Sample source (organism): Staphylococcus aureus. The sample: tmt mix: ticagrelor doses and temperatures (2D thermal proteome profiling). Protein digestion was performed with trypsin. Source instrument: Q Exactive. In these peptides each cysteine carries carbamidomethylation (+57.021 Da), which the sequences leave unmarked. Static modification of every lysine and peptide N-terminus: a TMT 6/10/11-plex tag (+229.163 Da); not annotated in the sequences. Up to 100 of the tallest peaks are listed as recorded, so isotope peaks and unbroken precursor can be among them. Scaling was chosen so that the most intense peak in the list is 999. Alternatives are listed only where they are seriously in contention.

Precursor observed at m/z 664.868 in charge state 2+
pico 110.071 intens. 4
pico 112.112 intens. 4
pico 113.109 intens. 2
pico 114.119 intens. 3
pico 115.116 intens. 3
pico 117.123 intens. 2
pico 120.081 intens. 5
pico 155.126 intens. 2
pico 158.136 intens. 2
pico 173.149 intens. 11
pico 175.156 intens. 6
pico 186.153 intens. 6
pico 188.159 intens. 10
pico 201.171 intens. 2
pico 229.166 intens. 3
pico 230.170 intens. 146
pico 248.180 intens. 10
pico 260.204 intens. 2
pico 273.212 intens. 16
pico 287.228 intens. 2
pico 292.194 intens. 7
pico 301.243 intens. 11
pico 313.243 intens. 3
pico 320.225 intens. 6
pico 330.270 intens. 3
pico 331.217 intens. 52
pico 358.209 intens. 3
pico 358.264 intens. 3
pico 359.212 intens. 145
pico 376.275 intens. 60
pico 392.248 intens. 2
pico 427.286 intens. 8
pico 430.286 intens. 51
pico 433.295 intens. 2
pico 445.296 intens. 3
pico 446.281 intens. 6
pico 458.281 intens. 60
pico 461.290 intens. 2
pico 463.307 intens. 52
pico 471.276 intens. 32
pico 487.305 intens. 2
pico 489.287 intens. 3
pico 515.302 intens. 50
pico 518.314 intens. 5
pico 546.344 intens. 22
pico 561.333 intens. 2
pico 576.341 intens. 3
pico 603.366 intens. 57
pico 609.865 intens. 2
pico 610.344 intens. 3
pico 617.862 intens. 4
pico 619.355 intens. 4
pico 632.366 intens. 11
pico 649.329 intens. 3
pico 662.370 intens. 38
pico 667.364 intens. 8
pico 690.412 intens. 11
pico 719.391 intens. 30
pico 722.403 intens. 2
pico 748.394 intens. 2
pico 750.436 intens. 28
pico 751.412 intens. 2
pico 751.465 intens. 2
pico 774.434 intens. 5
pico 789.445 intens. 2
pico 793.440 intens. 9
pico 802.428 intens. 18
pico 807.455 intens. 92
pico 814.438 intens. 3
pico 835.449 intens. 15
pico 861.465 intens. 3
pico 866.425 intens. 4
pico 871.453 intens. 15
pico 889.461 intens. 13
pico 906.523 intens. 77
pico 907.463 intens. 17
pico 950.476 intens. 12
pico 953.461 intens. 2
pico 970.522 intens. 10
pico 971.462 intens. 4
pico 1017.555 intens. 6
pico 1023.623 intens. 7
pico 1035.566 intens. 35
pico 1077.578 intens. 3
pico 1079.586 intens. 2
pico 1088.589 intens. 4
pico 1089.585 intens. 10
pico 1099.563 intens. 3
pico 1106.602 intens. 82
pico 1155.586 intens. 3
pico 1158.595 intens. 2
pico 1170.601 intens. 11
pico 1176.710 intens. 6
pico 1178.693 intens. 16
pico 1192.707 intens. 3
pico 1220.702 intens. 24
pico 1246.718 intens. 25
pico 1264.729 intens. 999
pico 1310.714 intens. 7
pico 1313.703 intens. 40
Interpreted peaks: 376.275 y1, 463.307 y2, 610.344 y3, 667.364 y4, 814.438 y5, 871.453 y6, 970.522 y7, 359.212 b1, 458.281 b2, 515.302 b3, 662.370 b4, 719.391 b5, 866.425 b6, 953.461 b7, 358.264 y1-H2O, 445.296 y2-H2O, 446.281 y2-NH3, 546.344 y3-CH4SO, 603.366 y4-CH4SO, 750.436 y5-CH4SO, 807.455 y6-CH4SO, 906.523 y7-CH4SO, 802.428 b6-CH4SO, 889.461 b7-CH4SO, 331.217 a1, 430.286 a2, 487.305 a3, 120.081 imm(F), 230.170 tag ion
Top candidate: EVGFGM[+15.9949]SK (very strong)
PTMs: oxidation on M6